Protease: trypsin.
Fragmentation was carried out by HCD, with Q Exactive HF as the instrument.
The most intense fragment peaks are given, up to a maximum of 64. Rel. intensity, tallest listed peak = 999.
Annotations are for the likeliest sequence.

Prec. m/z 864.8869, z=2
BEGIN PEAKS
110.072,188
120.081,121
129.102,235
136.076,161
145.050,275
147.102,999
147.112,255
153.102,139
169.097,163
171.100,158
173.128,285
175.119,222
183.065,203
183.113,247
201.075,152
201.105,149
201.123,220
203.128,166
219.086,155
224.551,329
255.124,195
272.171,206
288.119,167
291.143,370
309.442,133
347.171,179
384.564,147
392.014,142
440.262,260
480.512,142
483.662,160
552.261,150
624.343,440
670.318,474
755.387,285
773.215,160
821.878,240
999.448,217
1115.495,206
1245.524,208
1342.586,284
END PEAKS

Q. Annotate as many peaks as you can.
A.
y1+ +R	175.12
y4+ +PPA	440.26
y6+ +PS	624.34
y7+ +M	755.39
y9+ +ED	999.45
y11+ +MD	1245.52
y12+ +P	1342.59
b2+ +VT	201.12
b2-H2O+	183.11
a2+	173.13
int(TAD)	288.12

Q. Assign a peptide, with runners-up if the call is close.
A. VTADPMDEDMPSPPAR
Est. probability: 99%
Alternative assignments: none